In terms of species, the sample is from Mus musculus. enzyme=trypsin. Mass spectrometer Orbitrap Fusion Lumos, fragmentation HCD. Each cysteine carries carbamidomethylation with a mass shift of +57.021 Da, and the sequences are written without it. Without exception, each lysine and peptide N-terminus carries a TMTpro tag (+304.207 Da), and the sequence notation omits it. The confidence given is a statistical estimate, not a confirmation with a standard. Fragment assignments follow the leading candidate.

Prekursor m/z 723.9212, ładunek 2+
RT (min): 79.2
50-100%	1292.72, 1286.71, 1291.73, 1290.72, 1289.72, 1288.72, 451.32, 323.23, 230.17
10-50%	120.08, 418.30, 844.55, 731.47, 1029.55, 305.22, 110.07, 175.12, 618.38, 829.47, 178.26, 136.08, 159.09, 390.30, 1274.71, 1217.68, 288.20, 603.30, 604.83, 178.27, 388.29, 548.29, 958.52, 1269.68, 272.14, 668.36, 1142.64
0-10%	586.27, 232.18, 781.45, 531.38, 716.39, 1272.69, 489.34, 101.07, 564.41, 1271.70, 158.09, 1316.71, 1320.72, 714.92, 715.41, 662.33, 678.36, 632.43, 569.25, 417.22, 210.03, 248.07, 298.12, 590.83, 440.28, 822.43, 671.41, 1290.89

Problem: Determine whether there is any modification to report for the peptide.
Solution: None to report.

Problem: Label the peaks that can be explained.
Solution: 175.12 -> y1; 417.22 -> y3; 603.30 -> y4; 716.39 -> y5; 829.47 -> y6; 958.52 -> y7; 1029.55 -> y8; 418.30 -> b1; 489.34 -> b2; 618.38 -> b3; 731.47 -> b4; 844.55 -> b5; 158.09 -> y1-17; 272.14 -> y2-17; 586.27 -> y4-17; 390.30 -> a1; 714.92 -> prec-18^2; 715.41 -> prec-17^2; 101.07 -> imm(Q); 159.09 -> imm(W); 305.22 -> tag ion

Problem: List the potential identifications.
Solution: LAEIIWQNR
Estimated confidence: 0.99

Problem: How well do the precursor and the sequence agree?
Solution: The calculated m/z equals 723.9230; accordingly, the error equals -2.5 ppm.

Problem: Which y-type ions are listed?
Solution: y1, y3, y4, y5, y6, y7 and y8.

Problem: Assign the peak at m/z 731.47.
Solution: mz=731.47; ion=b4; description=the first 4 residues (LAEI), charge 1+